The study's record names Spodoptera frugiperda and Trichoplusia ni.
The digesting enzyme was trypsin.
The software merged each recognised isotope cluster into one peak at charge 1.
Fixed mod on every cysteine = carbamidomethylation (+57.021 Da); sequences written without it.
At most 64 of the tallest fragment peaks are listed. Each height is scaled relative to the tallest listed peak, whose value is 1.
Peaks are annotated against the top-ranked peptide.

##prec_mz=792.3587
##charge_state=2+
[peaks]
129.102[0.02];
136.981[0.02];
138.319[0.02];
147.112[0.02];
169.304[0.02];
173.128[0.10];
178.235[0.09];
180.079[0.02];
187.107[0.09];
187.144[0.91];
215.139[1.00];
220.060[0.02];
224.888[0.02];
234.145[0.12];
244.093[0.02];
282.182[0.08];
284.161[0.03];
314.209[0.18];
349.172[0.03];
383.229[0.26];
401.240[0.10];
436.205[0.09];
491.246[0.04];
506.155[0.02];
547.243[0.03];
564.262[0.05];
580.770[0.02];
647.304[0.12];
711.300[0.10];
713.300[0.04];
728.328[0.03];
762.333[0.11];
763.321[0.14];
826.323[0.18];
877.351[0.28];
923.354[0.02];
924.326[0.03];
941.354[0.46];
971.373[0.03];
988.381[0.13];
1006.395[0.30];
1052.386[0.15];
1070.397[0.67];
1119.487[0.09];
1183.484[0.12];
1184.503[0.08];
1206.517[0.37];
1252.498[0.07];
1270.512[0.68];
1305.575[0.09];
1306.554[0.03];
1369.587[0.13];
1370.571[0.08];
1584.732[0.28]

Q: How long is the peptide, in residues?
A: 14 amino acid residues.

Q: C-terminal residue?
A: It is lysine (K).

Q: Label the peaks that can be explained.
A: 147.112: y1 +K; 234.145: y2 +S; 349.172: y3 +D; 436.205: y4 +S; 564.262: y5 +Q; 711.300: y6 +M[Oxidation]; 826.323: y7 +D; 941.354: y8 +N[Deamidated]; 1070.397: y9 +E; 1183.484: y10 +I; 1270.512: y11 +S; 1369.587: y12 +V; 215.139: b2 +TL; 314.209: b3 +V; 401.240: b4 +S; 129.102: y1-18; 547.243: y5-17; 647.304: y6-64; 762.333: y7-64; 877.351: y8-64; 924.326: y8-17; 1006.395: y9-64; 1052.386: y9-18; 1119.487: y10-64; 1206.517: y11-64; 1252.498: y11-18; 1305.575: y12-64; 383.229: b4-18; 187.144: a2; 187.107: internal VS; 506.155: internal N[Deamidated]DM[Oxidation]Q

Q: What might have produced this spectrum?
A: TLVSIEN[Deamidated]DM[Oxidation]QSDSK
ID confidence: 99%

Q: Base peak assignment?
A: It is b2 at m/z 215.139: the first 2 residues (TL), charge 1+.

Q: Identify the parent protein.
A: Heat shock protein 75 kDa, mitochondrial (LOC113508241, A0A7E5X1F1, Trichoplusia ni), residues 540 to 553.

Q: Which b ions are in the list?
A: b2, b3 and b4.

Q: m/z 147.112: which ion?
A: m/z 147.112 is due to y1, that is, the last residue (K), charge 1+.